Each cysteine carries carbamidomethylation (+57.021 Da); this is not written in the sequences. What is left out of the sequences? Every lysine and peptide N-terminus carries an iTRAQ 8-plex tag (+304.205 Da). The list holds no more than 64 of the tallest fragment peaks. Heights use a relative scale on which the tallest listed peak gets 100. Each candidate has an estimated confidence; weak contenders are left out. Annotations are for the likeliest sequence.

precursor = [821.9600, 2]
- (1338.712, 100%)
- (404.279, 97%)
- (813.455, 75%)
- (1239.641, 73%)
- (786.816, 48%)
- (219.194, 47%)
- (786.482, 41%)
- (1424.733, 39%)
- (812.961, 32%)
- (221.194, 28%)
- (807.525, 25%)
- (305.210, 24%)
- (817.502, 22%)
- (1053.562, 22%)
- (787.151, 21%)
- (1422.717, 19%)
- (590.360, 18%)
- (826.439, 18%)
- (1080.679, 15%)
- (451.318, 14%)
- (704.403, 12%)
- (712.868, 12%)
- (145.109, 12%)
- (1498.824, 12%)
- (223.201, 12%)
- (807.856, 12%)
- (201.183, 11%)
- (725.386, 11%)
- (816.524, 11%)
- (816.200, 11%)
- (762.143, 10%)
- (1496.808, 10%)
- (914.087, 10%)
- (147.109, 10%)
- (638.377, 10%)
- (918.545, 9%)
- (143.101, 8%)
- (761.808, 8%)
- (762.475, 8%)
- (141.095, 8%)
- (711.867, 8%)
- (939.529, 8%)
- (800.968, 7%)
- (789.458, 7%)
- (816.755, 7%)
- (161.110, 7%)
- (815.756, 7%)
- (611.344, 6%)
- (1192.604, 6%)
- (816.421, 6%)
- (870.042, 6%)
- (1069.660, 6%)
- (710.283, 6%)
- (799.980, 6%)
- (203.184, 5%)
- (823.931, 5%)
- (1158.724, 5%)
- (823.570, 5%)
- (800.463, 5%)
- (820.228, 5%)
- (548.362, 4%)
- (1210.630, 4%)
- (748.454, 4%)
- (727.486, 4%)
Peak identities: {"y1+": 451.318, "y2+": 611.344, "y3+": 725.386, "y4+": 826.439, "y5+": 939.529, "y6+": 1053.562, "y7+": 1239.641, "b1+": 404.279, "b2+": 590.360, "b3+": 704.403, "b4+": 817.502, "b5+": 918.545, "b7+": 1192.604, "b4-NH3+": 800.463, "precursor-H2O++": 812.961, "precursor-NH3++": 813.455, "cleaved tag": 305.210}
Call: VWNLTNCK
Probability: 0.99
Alternative assignments: nothing close
Modifications: only the fixed ones; Mass error: -4.1 ppm; Explained intensity: 40%; Bond coverage: 7 of 7; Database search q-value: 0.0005; Protein: Uncharacterized protein (PHATRDRAFT_28694, B7G365); Position in protein: 183-190; Precursor neutral mass: 1641.905 Da; Order taken from the database: none

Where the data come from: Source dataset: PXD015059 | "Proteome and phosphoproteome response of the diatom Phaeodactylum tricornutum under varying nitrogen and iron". Biological source: Phaeodactylum tricornutum. Protein cleavage by trypsin. The data come from LTQ Orbitrap Velos.